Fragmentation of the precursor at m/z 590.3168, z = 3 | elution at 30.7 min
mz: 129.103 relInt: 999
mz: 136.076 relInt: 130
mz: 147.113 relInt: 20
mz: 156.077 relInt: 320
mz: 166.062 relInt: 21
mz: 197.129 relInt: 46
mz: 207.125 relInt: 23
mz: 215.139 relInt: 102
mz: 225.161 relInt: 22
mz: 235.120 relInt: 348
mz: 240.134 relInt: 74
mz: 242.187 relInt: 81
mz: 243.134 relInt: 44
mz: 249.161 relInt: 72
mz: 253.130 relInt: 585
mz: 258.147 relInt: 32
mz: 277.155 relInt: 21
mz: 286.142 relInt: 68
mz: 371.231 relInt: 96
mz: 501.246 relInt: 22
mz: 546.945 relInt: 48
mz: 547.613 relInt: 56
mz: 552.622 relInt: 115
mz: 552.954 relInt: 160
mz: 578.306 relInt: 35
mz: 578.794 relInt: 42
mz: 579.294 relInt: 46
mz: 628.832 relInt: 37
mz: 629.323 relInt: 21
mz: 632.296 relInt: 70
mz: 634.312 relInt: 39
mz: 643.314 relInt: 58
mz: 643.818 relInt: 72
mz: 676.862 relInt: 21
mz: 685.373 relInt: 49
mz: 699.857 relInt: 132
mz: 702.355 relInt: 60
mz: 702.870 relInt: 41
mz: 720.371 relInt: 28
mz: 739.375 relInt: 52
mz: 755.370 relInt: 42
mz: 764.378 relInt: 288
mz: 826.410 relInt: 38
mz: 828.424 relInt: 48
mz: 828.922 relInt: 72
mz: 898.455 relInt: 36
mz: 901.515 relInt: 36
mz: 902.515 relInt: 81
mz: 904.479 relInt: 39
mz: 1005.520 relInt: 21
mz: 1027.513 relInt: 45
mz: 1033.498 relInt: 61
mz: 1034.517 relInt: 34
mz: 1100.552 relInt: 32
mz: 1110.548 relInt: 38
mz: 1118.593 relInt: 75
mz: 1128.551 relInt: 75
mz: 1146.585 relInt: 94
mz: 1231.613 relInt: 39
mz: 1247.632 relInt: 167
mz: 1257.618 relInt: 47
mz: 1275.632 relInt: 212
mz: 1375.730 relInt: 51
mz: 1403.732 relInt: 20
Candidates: {"IKELESSRPVETFPH": "very high, 99%"}
Calculated monoisotopic mass: 1767.9155 Da
Mass error: +7.4 ppm
Bond coverage: 10 of 14
From protein: PH domain-containing protein DDB_G0275795 (DDB_G0275795, Q1ZXL0)
Neutral mass: 1767.929 Da
Cleavage: one end was not made by the enzyme
Order taken from the database: S6-R8, P9-E11
Annotation: 156.077 = y_1 | 225.161 = b_2-NH3 | 235.120 = y_2-H2O | 242.187 = b_2 | 253.130 = y_2 | 371.231 = b_3 | 501.246 = y_4 | 552.622 = y_14^3 | 552.954 = y_14^3 isotope | 578.794 = y_10^2 | 579.294 = y_10^2 isotope | 634.312 = y_11-H2O^2 | 643.314 = y_11^2 | 643.818 = y_11^2 isotope | 676.862 = b_12-NH3^2 | 685.373 = b_12^2 | 699.857 = y_12^2 | 755.370 = y_13-H2O^2 | 764.378 = y_13^2 | 826.410 = y_7 | 828.424 = y_14^2 | 828.922 = y_14^2 isotope

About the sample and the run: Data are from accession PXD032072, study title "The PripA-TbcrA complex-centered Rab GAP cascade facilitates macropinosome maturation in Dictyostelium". Species sampled: Dictyostelium discoideum. The peptides result from digestion with trypsin. The instrument was Q Exactive, and the fragmentation method was HCD.